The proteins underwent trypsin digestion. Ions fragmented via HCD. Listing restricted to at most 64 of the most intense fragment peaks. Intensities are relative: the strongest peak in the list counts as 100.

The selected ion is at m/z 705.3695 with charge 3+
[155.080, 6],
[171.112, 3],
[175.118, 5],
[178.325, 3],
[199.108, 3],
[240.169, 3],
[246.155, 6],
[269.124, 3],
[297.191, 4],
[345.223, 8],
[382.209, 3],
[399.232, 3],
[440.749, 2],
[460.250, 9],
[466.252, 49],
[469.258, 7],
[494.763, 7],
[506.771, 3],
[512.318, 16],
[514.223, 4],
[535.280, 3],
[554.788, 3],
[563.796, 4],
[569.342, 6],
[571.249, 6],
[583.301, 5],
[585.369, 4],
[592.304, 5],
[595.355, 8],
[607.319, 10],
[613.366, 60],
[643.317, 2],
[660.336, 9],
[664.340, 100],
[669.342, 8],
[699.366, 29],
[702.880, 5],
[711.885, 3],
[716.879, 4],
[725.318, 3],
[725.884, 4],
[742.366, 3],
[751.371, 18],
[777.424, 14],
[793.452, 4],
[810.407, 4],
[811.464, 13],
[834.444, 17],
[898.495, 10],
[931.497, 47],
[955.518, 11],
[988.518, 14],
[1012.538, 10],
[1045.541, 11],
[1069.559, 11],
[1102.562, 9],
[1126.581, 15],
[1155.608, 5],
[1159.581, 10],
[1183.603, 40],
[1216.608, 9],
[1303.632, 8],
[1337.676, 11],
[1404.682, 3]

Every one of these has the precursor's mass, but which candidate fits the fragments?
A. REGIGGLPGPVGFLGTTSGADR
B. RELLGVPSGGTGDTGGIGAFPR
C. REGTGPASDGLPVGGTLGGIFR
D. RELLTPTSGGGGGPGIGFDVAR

Answer: D
Matching the b and y ions to the spectrum gives 1 for A, 5 for B, 2 for C and 36 for D.

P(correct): 0.99
Matched peaks:
int GP: 155.080
int GI: 171.112
y1: 175.118
int TP: 199.108
y2: 246.155
b2-NH3: 269.124
y3: 345.223
b3-NH3: 382.209
b3: 399.232
b8-H2O 2+: 440.749
y4: 460.250
y9 2+: 466.252
b9-H2O 2+: 469.258
y10 2+: 494.763
b10 2+: 506.771
b4: 512.318
b11 2+: 535.280
b12-H2O 2+: 554.788
b12 2+: 563.796
b13-H2O 2+: 583.301
a5: 585.369
b13 2+: 592.304
b5-H2O: 595.355
y5: 607.319
b5: 613.366
y15-H2O 2+: 643.317
b15-H2O 2+: 660.336
y6: 664.340
b15 2+: 669.342
p-H2O 3+: 699.366
b16-H2O 2+: 716.879
b16 2+: 725.884
y17-H2O 2+: 742.366
y17 2+: 751.371
y7: 777.424
b7-H2O: 793.452
b7: 811.464
y8: 834.444
b8: 898.495
y9: 931.497
b9: 955.518
y10: 988.518
b10: 1012.538
y11: 1045.541
b11: 1069.559
y12: 1102.562
b12: 1126.581
a13: 1155.608
y13: 1159.581
b13: 1183.603
y14: 1216.608
y15: 1303.632
b15: 1337.676
y16: 1404.682